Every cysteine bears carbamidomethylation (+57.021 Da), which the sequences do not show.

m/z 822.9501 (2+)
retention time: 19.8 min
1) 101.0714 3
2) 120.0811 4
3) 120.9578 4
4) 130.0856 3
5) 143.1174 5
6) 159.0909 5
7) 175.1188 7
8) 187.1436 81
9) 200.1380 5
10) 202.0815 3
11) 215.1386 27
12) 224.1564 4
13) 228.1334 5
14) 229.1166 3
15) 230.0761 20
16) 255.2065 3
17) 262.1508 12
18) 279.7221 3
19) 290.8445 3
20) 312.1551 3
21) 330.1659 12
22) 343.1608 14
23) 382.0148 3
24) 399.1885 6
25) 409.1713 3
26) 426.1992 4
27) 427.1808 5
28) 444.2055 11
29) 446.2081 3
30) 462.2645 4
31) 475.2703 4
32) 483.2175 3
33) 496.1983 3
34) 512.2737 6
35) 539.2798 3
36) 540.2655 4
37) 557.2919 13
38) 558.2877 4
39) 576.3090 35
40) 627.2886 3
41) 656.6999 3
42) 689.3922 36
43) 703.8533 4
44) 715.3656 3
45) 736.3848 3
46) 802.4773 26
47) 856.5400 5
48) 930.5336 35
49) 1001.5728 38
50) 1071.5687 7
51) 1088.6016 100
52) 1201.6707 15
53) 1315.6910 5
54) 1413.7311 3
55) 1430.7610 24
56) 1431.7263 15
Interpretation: TIDNLSAQLINSLSR (99%)
Modifications: none | Chemical formula: C69H121N21O25 | Theoretical neutral mass: 1643.8842 Da | Mass error: +0.8 ppm | Bond coverage: 12 of 14 | Protein match: Poly [ADP-ribose] polymerase (DDB_G0286613, Q54LJ4) | Location: 2122-2136 | Species: Dictyostelium discoideum | Residues the ladder does not order: T1-I2, S12-L13
Interpreted peaks: 175.1188: y1, 262.1508: y2, 462.2645: y4, 576.3090: y5, 689.3922: y6, 802.4773: y7, 930.5336: y8, 1001.5728: y9, 1088.6016: y10, 1430.7610: y13, 215.1386: b2, 330.1659: b3, 444.2055: b4, 557.2919: b5, 715.3656: b7, 1071.5687: y10-NH3, 1413.7311: y13-NH3, 312.1551: b3-H2O, 426.1992: b4-H2O, 427.1808: b4-NH3, 539.2798: b5-H2O, 540.2655: b5-NH3, 187.1436: a2, 200.1380: int NL-CO, 202.0815: int NS, 228.1334: int NL, 229.1166: int ID, 230.0761: int DN, 343.1608: int IDN, 101.0714: imm(Q)

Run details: Species listed for the study: Dictyostelium discoideum and Salmonella enterica subsp. enterica serovar Typhimurium str. 14028S. Sample conditions: fraction: gel slice 1. Proteins were digested with trypsin. The mass spectrometer used was Q Exactive, with HCD as the fragmentation method.